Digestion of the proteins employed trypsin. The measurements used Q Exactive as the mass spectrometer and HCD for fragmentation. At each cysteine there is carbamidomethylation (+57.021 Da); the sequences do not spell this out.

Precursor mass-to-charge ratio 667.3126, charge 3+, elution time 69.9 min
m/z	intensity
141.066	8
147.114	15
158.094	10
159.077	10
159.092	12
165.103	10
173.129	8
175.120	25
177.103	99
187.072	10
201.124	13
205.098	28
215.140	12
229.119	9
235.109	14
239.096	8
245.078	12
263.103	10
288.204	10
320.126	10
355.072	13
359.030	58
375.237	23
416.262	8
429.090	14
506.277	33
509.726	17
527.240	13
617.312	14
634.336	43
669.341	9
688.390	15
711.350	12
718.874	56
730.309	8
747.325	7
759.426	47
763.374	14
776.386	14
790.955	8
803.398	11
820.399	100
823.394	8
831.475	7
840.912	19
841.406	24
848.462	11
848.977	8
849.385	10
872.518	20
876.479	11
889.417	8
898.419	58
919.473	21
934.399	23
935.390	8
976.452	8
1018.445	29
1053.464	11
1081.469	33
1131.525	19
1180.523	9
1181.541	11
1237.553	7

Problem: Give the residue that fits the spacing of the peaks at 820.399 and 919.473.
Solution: They sit 99.074 apart, and that matches valine (V) (residue mass 99.068).

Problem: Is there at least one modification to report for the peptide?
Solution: Negative.

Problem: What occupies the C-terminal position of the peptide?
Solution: Arginine [R].

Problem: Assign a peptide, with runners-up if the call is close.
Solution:
1. GFDEDVRDFVGEQMSLR [0.99]

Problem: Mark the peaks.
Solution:
158.094 y1-NH3
159.077 int(GE-CO)
173.129 int(SL-CO)
175.120 y1
177.103 a2
187.072 int(GE)
201.124 int(SL)
205.098 b2
235.109 int(FD-CO)
245.078 int(DE)
263.103 int(FD)
288.204 y2
320.126 b3
375.237 y3
506.277 y4
617.312 y5-NH3
634.336 y5
669.341 y11++
718.874 y12++
763.374 y6
776.386 y13++
820.399 y7
840.912 y14++
841.406 y14++ M+1
889.417 y15-H2O++
898.419 y15++
919.473 y8
934.399 b8
1053.464 a9
1081.469 b9
1180.523 b10
1237.553 b11